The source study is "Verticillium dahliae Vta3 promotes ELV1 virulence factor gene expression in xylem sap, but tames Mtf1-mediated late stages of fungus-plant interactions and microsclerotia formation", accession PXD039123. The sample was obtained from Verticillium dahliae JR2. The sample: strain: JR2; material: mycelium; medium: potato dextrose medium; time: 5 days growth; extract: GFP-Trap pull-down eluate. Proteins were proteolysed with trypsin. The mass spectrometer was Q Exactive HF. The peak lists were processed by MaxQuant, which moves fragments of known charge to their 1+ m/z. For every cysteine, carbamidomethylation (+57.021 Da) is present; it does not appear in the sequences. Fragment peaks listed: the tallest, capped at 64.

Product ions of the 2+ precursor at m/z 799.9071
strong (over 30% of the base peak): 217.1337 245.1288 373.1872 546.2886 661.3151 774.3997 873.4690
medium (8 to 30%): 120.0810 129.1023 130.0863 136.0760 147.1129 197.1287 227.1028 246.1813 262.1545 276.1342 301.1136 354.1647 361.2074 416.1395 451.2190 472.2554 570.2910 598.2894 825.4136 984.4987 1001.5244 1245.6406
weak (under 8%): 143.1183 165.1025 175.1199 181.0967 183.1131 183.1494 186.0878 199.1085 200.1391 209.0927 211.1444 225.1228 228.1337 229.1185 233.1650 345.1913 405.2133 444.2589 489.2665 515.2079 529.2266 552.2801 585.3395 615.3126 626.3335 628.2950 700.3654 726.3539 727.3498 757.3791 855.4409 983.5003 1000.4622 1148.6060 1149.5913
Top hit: (pyro)-QLEPFQVLDGQDVK (firm)
PTMs: cyclisation to pyroglutamate on the N-terminus; Molecular formula: C72H111N17O24; Calculated monoisotopic mass: 1597.7988 Da; Precursor error: +0.5 ppm; Matched intensity: 88%; Bonds covered: 12 of 13; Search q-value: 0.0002; Order taken from the database: Q1-L2
Fragment ions: 120.08 Imm-F, 129.10 y1-H2O, 130.09 y1-NH3, 147.11 y1, 186.09 GQ internal, 197.13 a2, 199.11 EP-CO internal, 200.14 QV-CO internal, 209.09 EP-H2O internal, 217.13 PF-CO internal, 225.12 b2, 227.10 EP internal, 228.13 QV internal, 229.12 LD internal, 245.13 PF internal, 246.18 y2, 276.13 FQ internal, 301.11 DGQ internal, 354.16 b3, 361.21 y3, 373.19 PFQ internal, 416.14 DGQD internal, 451.22 b4, 472.26 PFQV internal, 489.27 y4, 546.29 y5, 570.29 a5, 585.34 PFQVL internal, 598.29 b5, 661.32 y6, 700.37 PFQVLD internal, 757.38 y7-NH3, 774.40 y7, 825.41 b7, 873.47 y8, 984.50 y9-NH3, 1001.52 y9, 1148.61 y10, 1245.64 y11